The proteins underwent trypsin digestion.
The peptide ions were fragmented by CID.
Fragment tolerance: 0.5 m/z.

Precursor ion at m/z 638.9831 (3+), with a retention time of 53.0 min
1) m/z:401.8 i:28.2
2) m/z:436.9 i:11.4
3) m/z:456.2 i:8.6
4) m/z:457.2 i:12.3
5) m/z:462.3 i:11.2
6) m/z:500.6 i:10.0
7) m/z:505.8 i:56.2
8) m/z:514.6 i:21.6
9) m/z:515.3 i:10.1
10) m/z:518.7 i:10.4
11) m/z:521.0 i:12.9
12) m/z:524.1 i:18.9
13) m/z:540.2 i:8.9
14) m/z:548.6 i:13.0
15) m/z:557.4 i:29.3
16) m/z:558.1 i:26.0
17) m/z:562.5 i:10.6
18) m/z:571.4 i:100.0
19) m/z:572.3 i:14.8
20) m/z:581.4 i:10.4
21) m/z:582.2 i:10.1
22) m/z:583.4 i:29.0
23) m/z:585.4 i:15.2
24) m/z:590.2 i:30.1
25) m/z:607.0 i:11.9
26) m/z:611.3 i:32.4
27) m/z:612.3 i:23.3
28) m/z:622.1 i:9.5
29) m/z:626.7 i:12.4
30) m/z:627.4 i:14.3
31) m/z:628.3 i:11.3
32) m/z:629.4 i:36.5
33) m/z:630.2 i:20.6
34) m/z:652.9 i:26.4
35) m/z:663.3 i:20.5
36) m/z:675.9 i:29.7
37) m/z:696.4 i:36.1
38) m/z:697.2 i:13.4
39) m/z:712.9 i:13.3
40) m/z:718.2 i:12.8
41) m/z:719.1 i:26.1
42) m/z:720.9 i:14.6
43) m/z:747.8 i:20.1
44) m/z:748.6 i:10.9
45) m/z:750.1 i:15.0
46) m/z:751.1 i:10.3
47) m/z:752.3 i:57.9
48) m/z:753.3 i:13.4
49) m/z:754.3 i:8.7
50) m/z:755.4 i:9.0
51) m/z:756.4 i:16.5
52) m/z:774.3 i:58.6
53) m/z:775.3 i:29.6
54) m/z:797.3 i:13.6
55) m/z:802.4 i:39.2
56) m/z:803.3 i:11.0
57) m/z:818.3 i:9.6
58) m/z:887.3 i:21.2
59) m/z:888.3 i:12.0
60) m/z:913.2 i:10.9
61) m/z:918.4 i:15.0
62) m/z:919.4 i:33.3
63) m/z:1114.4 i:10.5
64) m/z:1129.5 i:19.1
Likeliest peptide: RNQENISSVLYSDSFR
Confidence: probable, 90%
Modifications: none
Molecular formula: C81H127N25O29
Theoretical neutral mass: 1913.9232 Da
Backbone bonds with an ion: 6 of 15
Peaks accounted for:
571.4 b10++
774.3 y6
505.8 b9-H2O++
696.4 b12++
611.3 y5
775.3 y6 iso1
652.9 b11++
514.6 b9++
887.3 y7
524.1 y4
797.3 b14++
888.3 y7 iso1
755.4 b6